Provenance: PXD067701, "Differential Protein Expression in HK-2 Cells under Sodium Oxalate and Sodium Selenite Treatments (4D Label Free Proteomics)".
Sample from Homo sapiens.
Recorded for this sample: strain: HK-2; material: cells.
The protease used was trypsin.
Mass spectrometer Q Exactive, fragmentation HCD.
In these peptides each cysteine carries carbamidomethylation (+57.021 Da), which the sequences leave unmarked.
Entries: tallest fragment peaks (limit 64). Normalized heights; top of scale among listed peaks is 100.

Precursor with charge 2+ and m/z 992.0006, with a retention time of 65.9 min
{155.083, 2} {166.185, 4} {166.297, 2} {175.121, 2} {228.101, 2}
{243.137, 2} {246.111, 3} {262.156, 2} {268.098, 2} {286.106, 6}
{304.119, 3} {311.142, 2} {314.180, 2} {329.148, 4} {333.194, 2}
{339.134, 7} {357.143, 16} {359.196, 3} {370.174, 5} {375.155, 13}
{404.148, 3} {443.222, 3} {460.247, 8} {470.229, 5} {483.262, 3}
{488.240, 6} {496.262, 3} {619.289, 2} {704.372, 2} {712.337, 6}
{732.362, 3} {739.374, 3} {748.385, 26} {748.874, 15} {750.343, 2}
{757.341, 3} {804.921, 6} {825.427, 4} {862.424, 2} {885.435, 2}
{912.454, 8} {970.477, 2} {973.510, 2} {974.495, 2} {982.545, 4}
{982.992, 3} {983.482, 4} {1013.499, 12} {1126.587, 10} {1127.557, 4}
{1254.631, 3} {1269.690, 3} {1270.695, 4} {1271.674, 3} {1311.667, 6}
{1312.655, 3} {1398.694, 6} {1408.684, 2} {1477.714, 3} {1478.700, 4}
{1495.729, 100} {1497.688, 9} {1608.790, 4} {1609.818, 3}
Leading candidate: ESSALPSGQLTSLSEYASR (0.99)
Formula: C83H135N23O33
Precursor mass error: +13.8 ppm
Backbone bonds with an ion: 15 of 18
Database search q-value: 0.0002
From protein: Heat shock protein 75 kDa, mitochondrial (TRAP1, Q12931)
Location: 471-489
Residues whose order the peaks leave open: E1-S3, S14-E15
Explained peaks:
{155.083, 2} [unassigned] {166.185, 4} [unassigned] {166.297, 2} [unassigned] {175.121, 2} [y1] {228.101, 2} [internal SSA-18]
{243.137, 2} [unassigned] {246.111, 3} [internal SSA] {262.156, 2} [y2] {268.098, 2} [unassigned] {286.106, 6} [b3-18]
{304.119, 3} [b3] {311.142, 2} [unassigned] {314.180, 2} [unassigned] {329.148, 4} [unassigned] {333.194, 2} [y3]
{339.134, 7} [unassigned] {357.143, 16} [b4-18] {359.196, 3} [internal SSAL] {370.174, 5} [internal PSGQ] {375.155, 13} [b4]
{404.148, 3} [unassigned] {443.222, 3} [unassigned] {460.247, 8} [a5] {470.229, 5} [b5-18] {483.262, 3} [internal PSGQL]
{488.240, 6} [b5] {496.262, 3} [y4] {619.289, 2} [unassigned] {704.372, 2} [unassigned] {712.337, 6} [y6]
{732.362, 3} [unassigned] {739.374, 3} [y14-18(2+)] {748.385, 26} [y14(2+)] {748.874, 15} [unassigned] {750.343, 2} [unassigned]
{757.341, 3} [unassigned] {804.921, 6} [y15(2+)] {825.427, 4} [y7] {862.424, 2} [unassigned] {885.435, 2} [unassigned]
{912.454, 8} [y8] {970.477, 2} [b10] {973.510, 2} [unassigned] {974.495, 2} [unassigned] {982.545, 4} [unassigned]
{982.992, 3} [precursor-18(2+)] {983.482, 4} [precursor-17(2+)] {1013.499, 12} [y9] {1126.587, 10} [y10] {1127.557, 4} [unassigned]
{1254.631, 3} [y11] {1269.690, 3} [unassigned] {1270.695, 4} [unassigned] {1271.674, 3} [b13] {1311.667, 6} [y12]
{1312.655, 3} [unassigned] {1398.694, 6} [y13] {1408.684, 2} [unassigned] {1477.714, 3} [y14-18] {1478.700, 4} [y14-17]
{1495.729, 100} [y14] {1497.688, 9} [unassigned] {1608.790, 4} [unassigned] {1609.818, 3} [unassigned]